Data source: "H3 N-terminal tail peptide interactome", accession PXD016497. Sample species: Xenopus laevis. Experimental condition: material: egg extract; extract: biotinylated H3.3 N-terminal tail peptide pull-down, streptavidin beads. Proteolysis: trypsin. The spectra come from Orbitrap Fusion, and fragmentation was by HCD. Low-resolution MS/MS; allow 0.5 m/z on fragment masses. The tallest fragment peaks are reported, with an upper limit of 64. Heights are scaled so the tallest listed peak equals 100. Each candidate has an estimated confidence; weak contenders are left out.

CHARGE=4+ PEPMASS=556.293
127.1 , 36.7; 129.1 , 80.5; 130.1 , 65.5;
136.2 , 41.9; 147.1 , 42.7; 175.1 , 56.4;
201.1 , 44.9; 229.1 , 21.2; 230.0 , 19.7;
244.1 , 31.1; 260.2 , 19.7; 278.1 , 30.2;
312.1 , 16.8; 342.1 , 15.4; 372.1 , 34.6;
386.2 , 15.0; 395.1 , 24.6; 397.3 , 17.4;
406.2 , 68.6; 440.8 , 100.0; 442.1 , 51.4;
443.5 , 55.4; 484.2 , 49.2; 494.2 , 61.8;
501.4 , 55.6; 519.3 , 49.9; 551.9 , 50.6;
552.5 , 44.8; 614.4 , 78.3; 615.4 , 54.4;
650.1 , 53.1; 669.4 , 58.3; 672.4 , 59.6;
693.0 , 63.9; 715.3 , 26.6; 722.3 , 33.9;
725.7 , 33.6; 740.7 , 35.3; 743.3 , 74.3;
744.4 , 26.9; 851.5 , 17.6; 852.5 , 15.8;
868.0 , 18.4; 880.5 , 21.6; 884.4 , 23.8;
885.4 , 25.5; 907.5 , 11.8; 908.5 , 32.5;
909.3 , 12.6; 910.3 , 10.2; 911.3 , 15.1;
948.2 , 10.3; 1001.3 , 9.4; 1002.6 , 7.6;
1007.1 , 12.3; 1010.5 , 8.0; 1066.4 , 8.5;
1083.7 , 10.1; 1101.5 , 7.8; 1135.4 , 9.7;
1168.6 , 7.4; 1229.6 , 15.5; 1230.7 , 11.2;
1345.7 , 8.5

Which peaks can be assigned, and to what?
* 147.1 = y1 +K
* 885.4 = y7
* 443.5 = y7^2
* 1229.6 = y10 +NDD
* 740.7 = y12^2 +HL
* 494.2 = y12^3
* 244.1 = b2 +RS
* 501.4 = b4 +QE
* 614.4 = b5 +L
* 743.3 = b6 +E
* 880.5 = b7 +H
* 440.8 = b7^2
* 669.4 = b11^2
* 725.7 = b12^2 +I
* 693.0 = b17^3
* 851.5 = b14-18^2
* 715.3 = a6
* 129.1 = a1 or y1-18
* 372.1 = b3 or b6^2
* 484.2 = b4-17 or b12^3
* 551.9 = p-18^4
* 744.4 = b6 M+1
* 1230.7 = y10 M+1

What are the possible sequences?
{"RSQELEHLNDDIIRLNEK": 0.99}